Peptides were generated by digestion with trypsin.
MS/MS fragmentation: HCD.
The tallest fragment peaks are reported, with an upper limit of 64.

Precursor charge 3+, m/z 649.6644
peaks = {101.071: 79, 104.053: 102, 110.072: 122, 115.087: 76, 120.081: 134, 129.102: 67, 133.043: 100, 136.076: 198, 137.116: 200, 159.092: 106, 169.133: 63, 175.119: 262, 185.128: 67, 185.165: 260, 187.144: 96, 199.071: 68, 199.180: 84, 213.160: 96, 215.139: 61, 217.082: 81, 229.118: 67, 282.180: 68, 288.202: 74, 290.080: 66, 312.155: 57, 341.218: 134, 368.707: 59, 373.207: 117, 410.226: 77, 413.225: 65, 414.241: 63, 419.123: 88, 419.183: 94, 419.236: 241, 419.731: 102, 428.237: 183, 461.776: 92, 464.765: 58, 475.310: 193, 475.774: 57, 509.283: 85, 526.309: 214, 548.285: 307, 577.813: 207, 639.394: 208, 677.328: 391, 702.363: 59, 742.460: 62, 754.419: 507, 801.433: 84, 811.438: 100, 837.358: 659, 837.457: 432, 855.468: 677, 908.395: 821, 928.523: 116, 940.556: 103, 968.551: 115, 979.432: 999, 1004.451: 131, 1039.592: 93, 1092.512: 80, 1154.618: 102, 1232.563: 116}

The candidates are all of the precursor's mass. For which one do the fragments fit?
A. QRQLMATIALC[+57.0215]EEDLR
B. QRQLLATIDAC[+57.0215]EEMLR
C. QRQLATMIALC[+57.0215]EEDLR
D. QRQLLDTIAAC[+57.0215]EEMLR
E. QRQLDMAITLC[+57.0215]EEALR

QRQLLDTIAAC[+57.0215]EEMLR (D). The b and y ion matches total 4 for A, 12 for B, 4 for C, 17 for D and 4 for E.

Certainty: near certain
Interpreted peaks: 175.119: y1, 288.202: y2, 548.285: y4, 677.328: y5, 837.358: y6, 419.183: y6^2, 908.395: y7, 979.432: y8, 1092.512: y9, 413.225: b3, 526.309: b4, 639.394: b5, 754.419: b6, 855.468: b7, 428.237: b7^2, 968.551: b8, 1039.592: b9, 509.283: b4-NH3, 368.707: b6-H2O^2, 837.457: b7-H2O, 475.774: b8-H2O^2, 101.071: a1, 940.556: a8, 185.128: internal-IA, 187.144: internal-TI-CO, 199.071: internal-DT-H2O, 215.139: internal-TI, 217.082: internal-DT, 229.118: internal-LD, 290.080: internal-C[+57.0215]E, 419.123: internal-C[+57.0215]EE, 104.053: Imm-M, 133.043: Imm-C(cam)